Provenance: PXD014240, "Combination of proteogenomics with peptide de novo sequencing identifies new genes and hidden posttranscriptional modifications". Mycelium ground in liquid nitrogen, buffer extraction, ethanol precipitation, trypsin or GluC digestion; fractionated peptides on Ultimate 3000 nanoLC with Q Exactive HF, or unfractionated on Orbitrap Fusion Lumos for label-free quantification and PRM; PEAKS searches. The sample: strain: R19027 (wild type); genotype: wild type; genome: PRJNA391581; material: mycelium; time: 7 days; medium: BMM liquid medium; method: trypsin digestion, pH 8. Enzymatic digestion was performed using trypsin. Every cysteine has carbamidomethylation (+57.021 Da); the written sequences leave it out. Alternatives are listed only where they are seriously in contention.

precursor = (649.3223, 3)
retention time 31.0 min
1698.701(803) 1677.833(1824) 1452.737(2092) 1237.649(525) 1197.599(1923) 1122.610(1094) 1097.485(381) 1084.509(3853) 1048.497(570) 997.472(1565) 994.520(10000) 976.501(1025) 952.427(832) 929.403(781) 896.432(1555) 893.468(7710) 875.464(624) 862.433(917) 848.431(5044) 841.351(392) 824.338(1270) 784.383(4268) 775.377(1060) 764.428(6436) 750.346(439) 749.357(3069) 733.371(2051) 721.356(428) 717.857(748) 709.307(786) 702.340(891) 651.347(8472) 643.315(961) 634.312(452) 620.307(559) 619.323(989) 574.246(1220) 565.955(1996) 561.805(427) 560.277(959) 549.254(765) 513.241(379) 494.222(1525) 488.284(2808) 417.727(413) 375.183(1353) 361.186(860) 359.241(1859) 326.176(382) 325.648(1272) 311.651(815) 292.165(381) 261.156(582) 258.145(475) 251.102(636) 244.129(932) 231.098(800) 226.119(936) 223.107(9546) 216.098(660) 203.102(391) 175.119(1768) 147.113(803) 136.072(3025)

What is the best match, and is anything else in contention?
1. SYKDTNDKTELYEALR: confident, 99%

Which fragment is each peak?
y8 = 994.520, a2 = 223.107, y5 = 651.347, y7 = 893.468, y6 = 764.428, y14^2 = 848.431, y13^2 = 784.383, y4 = 488.284, y12 = 1452.737, y14^3 = 565.955, y3 = 359.241, y14-H2O = 1677.833, y1 = 175.119, b4 = 494.222, b7 = 824.338, y9 = 1122.610, y13-H2O^2 = 775.377, y8-H2O = 976.501, y10^2 = 619.323, precursor-H2O^3 = 643.315, internal KD = 244.129, b3-H2O = 361.186, b8 = 952.427, internal TE = 231.098, b6 = 709.307, y12-H2O^2 = 717.857, internal TN = 216.098, b2 = 251.102, y7-H2O = 875.464, y15^3 = 620.307, y10 = 1237.649, y5-NH3 = 634.312, y9^2 = 561.805, internal TE-CO = 203.102, y5^2 = 326.176, internal YK = 292.165